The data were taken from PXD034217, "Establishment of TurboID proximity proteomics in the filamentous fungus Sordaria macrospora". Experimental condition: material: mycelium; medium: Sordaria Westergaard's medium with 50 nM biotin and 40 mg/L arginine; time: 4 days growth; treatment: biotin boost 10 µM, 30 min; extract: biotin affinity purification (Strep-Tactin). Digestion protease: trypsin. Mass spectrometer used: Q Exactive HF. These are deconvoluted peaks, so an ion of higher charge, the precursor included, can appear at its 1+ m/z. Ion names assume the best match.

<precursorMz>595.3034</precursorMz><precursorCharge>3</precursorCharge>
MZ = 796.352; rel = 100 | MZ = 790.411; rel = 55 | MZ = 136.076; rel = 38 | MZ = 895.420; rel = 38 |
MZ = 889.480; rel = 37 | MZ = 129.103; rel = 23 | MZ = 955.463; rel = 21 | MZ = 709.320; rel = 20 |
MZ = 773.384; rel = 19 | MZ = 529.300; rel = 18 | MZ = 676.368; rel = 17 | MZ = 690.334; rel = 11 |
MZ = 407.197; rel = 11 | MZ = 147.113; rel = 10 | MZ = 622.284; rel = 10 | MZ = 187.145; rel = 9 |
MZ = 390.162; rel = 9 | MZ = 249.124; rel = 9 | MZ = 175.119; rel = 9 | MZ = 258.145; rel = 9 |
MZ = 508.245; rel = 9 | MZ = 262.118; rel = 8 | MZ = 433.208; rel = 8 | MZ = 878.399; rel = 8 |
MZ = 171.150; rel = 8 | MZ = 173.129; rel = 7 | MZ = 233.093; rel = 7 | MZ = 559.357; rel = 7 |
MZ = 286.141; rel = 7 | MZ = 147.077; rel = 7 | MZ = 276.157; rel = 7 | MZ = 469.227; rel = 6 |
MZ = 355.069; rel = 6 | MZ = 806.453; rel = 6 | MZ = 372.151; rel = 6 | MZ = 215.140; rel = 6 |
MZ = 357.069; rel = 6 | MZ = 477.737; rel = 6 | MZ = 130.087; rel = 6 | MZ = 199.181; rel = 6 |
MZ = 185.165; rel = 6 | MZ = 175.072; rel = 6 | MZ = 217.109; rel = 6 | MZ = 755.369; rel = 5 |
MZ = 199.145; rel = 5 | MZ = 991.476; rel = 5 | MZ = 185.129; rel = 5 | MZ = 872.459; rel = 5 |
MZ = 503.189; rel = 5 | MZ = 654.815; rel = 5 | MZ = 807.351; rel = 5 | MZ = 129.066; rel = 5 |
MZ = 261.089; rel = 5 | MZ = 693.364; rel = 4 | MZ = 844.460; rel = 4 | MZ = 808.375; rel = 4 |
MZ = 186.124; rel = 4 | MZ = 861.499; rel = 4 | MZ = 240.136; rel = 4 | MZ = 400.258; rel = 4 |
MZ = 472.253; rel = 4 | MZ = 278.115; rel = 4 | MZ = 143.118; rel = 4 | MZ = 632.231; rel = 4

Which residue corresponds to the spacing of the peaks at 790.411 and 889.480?
Delta = 99.069; match: valine (V) (residue mass 99.068).

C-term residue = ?
K, lysine.

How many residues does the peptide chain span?
16 amino acid residues.

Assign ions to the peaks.
147.11 → y1
276.16 → y2
407.20 → y3
508.25 → y4
622.28 → y5
709.32 → y6
796.35 → y7
895.42 → y8
400.26 → b4
529.30 → b5
676.37 → b6
790.41 → b7
889.48 → b8
129.10 → y1-H2O
130.09 → y1-NH3
258.15 → y2-H2O
878.40 → y8-NH3
773.38 → b7-NH3
872.46 → b8-NH3
147.08 → internal SS-CO
171.15 → internal VV-CO
175.07 → internal SS
199.15 → internal VV
261.09 → internal ME
262.12 → internal FN
390.16 → internal SSNT

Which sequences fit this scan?
KTGLEFNVVSSNTMEK
Confidence in the match: 99%

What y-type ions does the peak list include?
y1, y2, y3, y4, y5, y6, y7 and y8.

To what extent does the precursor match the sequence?
m/z (calc) = 595.3013; error = +3.5 ppm.

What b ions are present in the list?
b4, b5, b6, b7 and b8.

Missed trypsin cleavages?
Count: 1. Location: after K1.